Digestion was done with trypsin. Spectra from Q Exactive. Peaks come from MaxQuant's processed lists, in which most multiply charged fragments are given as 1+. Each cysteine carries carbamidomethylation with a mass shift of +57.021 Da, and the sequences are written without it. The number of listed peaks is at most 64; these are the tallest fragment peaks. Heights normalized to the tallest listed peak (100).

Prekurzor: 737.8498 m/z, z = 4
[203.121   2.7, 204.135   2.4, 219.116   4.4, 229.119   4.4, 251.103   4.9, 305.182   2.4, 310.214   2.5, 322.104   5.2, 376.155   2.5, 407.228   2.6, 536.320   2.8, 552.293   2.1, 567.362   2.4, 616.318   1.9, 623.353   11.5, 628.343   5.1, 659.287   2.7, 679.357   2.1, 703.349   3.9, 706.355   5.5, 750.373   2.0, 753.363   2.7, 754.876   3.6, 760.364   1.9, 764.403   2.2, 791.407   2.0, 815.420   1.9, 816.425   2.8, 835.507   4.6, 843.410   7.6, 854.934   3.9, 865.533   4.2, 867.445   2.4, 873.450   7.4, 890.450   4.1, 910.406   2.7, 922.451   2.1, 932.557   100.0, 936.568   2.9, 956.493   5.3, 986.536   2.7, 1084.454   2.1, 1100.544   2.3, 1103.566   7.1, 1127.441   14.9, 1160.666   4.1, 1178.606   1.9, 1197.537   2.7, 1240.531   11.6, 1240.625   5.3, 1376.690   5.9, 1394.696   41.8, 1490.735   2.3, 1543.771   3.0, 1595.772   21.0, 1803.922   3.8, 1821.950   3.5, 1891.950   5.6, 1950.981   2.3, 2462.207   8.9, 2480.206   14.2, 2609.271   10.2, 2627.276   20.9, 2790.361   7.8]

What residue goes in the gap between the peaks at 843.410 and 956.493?
Gap: 113.083 | Match: leucine or isoleucine (L/I) | Residue mass: 113.084

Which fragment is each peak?
y2	204.135
y3	305.182
y6	706.355
y7	843.410
y8	956.493
y9	1103.566
y9(2+)	552.293
y10	1240.625
y12	1394.696
y13(2+)	754.876
y14	1595.772
y15(2+)	854.934
y16	1821.950
y17	1950.981
y22	2480.206
y23	2627.276
y24	2790.361
b2	322.104
b9	1127.441
b10	1240.531
y12-H2O	1376.690
y13-H2O	1490.735
y16-H2O	1803.922
y22-H2O	2462.207
y23-H2O	2609.271

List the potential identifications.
{"(carb)-DYFGAHTYELLSNPGHFIHTNWTGK": "85%"}

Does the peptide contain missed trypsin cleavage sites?
None were missed.

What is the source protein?
6-phosphogluconate dehydrogenase, decarboxylating (NEMVEDRAFT_v1g230495, A7SLT6), residues 449 to 473.

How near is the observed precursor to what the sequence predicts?
Error in ppm: +0.8 (calculated m/z 737.8492).